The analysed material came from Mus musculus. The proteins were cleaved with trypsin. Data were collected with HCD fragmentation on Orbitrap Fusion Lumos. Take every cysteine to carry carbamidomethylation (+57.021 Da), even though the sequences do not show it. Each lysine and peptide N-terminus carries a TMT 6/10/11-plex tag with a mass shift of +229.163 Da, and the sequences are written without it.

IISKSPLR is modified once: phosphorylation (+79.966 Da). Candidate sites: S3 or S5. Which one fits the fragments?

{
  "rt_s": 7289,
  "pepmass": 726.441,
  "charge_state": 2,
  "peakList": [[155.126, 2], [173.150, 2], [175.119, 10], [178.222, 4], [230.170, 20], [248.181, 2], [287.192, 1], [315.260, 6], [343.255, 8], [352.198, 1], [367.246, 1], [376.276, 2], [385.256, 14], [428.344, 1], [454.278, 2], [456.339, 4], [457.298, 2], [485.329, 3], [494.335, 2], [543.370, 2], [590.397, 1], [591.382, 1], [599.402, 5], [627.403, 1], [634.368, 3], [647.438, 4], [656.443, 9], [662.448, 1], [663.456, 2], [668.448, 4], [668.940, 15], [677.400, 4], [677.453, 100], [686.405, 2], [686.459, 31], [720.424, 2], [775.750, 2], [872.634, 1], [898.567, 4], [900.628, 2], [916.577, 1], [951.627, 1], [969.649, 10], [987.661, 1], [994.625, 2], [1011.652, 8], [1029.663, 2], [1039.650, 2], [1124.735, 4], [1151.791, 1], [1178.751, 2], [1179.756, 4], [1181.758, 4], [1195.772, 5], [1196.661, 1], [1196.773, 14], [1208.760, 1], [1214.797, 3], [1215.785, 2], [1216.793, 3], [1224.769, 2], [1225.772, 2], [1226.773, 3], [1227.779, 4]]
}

It is on S5, making the peptide IISKS(+79.97)PLR. For b3+ at 543.370 and b4+ at 900.628, S5 gives a match and placement on S3 gives none.

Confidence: 0.99
Fragment assignments: 175.119 (y1+), 385.256 (y3+), 343.255 (b1+), 456.339 (b2+), 543.370 (b3+), 900.628 (b4+), 367.246 (y3-H2O+), 454.278 (y4-H3PO4+), 898.567 (y6-H3PO4+), 1011.652 (y7-H3PO4+), 969.649 (b5-H3PO4+), 485.329 (b5-H3PO4++), 590.397 (b7-H3PO4++), 315.260 (a1+), 428.344 (a2+), 872.634 (a4+), 677.453 (precursor-H3PO4++), 230.170 (intact tag)